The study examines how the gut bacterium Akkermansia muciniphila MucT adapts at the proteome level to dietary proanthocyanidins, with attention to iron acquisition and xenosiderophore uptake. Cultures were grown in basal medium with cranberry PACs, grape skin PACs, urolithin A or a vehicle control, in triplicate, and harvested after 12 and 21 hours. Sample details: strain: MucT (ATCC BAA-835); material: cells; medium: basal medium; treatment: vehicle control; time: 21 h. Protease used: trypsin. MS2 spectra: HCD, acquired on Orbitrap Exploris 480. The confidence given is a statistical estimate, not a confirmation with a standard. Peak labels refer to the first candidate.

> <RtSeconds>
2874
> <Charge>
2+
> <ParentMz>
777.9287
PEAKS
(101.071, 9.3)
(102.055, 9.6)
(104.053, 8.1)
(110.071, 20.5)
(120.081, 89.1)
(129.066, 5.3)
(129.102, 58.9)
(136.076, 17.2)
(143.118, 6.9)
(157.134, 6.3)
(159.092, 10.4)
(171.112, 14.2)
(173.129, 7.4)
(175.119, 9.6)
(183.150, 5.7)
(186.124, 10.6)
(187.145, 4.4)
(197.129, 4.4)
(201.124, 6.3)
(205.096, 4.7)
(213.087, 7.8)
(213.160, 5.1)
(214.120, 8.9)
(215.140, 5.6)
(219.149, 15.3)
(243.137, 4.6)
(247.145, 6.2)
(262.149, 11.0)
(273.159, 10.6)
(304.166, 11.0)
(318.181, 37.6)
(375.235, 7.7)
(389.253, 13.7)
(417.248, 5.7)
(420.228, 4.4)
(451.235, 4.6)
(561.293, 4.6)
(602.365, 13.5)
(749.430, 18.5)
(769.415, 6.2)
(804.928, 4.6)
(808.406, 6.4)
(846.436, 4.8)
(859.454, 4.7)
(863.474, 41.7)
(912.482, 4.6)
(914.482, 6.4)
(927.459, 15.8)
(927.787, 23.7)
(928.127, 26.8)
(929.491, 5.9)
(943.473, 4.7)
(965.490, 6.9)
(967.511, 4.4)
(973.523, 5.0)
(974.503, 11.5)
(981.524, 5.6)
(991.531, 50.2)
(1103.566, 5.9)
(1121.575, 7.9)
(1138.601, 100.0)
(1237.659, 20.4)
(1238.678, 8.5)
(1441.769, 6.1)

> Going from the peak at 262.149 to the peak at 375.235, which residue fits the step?
The two peaks differ by 113.086; this matches leucine or isoleucine (L/I), residue mass 113.084.

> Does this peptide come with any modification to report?
Modifications to report: none.

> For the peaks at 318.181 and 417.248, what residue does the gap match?
The spacing comes out at 99.067. That corresponds to valine (V), residue mass 99.068.

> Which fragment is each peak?
1138.601 (y9); 120.081 (immonium F); 991.531 (y8); 863.474 (y7); 318.181 (b3); 1237.659 (y10); 749.430 (y6); 219.149 (int FV-CO); 171.112 (b2); 389.253 (a4); 602.365 (y5); 974.503 (y8-NH3); 304.166 (int GFV); 262.149 (y2); 175.119 (y1); 101.071 (immonium Q); 1121.575 (y9-NH3); 375.235 (y3); 173.129 (int LS-CO); 143.118 (a2); 201.124 (int LS); 769.415 (precursor-NH3²⁺); 247.145 (int FV); 1441.769 (y12); 417.248 (b4); 973.523 (y8-H2O); 205.096 (int GF); 451.235 (int GFVF); 561.293 (y9-NH3²⁺)

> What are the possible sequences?
IGFVFQNFNLLSR
Probability: 0.99
Could also be: -

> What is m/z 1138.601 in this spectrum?
mz=1138.601; ion=y9; description=the last 9 residues (FQNFNLLSR), charge 1+

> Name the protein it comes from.
ABC transporter related (Amuc_0103, B2ULQ4), residues 85 to 97.

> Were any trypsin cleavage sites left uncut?
There are none.